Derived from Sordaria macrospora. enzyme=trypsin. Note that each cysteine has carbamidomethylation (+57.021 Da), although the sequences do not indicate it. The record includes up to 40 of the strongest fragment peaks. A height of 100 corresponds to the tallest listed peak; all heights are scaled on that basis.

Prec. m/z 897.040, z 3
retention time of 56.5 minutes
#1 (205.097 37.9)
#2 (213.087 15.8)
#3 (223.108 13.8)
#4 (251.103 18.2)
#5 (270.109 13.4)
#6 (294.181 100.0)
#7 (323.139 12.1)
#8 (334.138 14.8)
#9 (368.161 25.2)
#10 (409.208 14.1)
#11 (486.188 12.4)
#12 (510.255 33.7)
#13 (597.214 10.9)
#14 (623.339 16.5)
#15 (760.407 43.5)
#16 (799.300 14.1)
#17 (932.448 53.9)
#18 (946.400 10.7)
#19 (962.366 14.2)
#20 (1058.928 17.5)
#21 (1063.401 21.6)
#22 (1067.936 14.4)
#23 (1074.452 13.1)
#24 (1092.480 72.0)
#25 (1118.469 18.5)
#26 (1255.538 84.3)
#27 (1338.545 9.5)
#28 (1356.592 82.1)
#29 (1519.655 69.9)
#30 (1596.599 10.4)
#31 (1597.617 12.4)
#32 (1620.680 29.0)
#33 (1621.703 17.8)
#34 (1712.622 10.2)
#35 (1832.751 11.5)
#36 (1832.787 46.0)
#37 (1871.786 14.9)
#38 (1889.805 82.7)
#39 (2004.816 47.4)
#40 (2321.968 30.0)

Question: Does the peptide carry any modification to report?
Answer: No.

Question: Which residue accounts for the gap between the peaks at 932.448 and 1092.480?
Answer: The gap comes to 160.032. The residue that fits is cysteine (C) with carbamidomethylation, residue mass 160.031.

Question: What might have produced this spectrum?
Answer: GFYSTEDGPDTYTYCGDHLTDFK (confidence 99%)

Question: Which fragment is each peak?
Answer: b2 = 205.097, int PD = 213.087, int YS-CO = 223.108, int YS = 251.103, int DGP = 270.109, y2 = 294.181, b3 = 368.161, y3 = 409.208, y4 = 510.255, y5 = 623.339, y6 = 760.407, y8 = 932.448, y18-NH3^2 = 1058.928, y9 = 1092.480, y10 = 1255.538, y11 = 1356.592, y12 = 1519.655, b14 = 1597.617, y15 = 1832.787, y16-H2O = 1871.786, y16 = 1889.805, y17 = 2004.816, y20 = 2321.968

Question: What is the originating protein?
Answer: Endo-chitosanase (SMACR_00566, A0A8S9A3G0), residues 49 to 71.

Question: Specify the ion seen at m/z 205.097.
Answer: m/z 205.097 corresponds to b2, i.e. the first 2 residues (GF), charge 1+.